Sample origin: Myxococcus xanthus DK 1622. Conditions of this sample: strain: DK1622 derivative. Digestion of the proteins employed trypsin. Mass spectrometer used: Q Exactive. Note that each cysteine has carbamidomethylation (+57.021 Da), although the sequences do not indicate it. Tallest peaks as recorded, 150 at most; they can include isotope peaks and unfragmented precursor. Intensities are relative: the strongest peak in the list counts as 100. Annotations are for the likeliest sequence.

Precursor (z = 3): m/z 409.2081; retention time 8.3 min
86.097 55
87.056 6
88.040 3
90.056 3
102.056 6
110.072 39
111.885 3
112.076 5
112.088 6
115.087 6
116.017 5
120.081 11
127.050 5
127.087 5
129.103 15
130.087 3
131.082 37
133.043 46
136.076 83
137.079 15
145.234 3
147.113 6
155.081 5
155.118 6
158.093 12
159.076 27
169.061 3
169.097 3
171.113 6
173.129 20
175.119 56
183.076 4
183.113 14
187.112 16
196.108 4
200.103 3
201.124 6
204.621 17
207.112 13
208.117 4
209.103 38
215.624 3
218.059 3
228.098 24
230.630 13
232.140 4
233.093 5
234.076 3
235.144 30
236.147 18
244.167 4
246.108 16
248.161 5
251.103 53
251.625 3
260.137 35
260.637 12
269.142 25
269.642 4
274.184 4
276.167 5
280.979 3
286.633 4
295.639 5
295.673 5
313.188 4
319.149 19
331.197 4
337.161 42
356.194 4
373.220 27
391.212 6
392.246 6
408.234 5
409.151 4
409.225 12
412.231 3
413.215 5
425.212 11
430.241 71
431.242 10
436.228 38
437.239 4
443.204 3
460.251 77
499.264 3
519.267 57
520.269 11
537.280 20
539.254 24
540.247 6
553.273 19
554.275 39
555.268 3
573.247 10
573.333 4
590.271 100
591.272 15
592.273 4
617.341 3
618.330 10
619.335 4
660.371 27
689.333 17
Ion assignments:
110.072: imm(H)
112.088: imm(R-NH3)
127.087: int GP-CO
133.043: imm(C(cam))
155.081: int GP
158.093: y1-NH3
173.129: int VT-CO
175.119: y1
183.113: int VT-H2O
187.112: y3(2+)
200.103: int AQ
201.124: int VT
207.112: y4-NH3(2+)
209.103: b2
215.624: y4(2+)
218.059: int CG
260.137: b5-H2O(2+)
260.637: b5-H2O(2+) 13C
269.142: b5(2+)
269.642: b5(2+) 13C
276.167: y2
286.633: y5-H2O(2+)
295.639: y5(2+)
319.149: b3-H2O
337.161: b3
356.194: y3-NH3
373.220: y3
408.234: a4
412.231: y4-H2O
413.215: y4-NH3
430.241: y4
431.242: y4 13C
436.228: b4
519.267: b5-H2O
520.269: b5-H2O 13C
537.280: b5
573.247: y5-NH3
590.271: y5
591.272: y5 13C
592.273: y5 13C2
618.330: b6-H2O
619.335: b6-H2O 13C
689.333: y6
Proposed peptide: HAQVTVCGPTR
ID confidence: 99%
Formula: C50H84N18O16S | Precursor mass error: -0.7 ppm | Share of listed intensity explained: 52% | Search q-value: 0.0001 | Neutral mass: 1224.602 Da